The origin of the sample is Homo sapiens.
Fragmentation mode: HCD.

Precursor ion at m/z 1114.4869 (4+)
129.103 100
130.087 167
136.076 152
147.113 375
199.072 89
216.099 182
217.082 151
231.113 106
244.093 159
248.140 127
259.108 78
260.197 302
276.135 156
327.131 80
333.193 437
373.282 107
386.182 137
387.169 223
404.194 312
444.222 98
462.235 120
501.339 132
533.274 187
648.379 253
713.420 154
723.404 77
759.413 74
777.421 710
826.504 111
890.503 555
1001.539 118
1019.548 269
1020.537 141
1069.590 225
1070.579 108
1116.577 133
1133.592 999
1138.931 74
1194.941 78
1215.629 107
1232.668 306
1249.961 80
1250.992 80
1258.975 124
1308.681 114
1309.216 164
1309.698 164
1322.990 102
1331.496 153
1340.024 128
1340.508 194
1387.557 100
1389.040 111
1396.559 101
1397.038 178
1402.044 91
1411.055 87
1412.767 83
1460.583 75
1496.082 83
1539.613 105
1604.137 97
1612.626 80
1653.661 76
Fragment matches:
  147.113 y1 +K
  260.197 y2 +L
  373.282 y3 +L
  501.339 y4 +Q
  648.379 y5 +M(ox)
  777.421 y6 +E
  890.503 y7 +I
  1019.548 y8 +E
  1133.592 y9 +N
  1232.668 y10 +V
  1340.024 b22^2
  1396.559 b23^2 +L
  129.103 y1-18
  130.087 y1-17
  713.420 y6-64
  759.413 y6-18
  826.504 y7-64
  1001.539 y8-18
  1069.590 y9-64
  1116.577 y9-17
  1215.629 y10-17
  1387.557 b23-18^2
  1496.082 b25-17^2
  1539.613 b26-17^2
  199.072 int(SE-18)
  216.099 int(SQ)
  217.082 int(SE)
  244.093 int(DQ)
  136.076 immonium Y
Ranked matches:
  DWAVHIPEEDQRDGC(cam)EC(cam)EMGTYLSESQVNEIEM(ox)QLLK [fairly high, 90%]
Molecular formula: C186H288N50O69S4
Monoisotopic mass: 4453.9447 Da
Matched intensity: 58%
Backbone bonds with an ion: 12 of 36
Protein match: Uncharacterized protein CXorf38 (CXorf38, Q8TB03)
Measured neutral mass: 4453.918 Da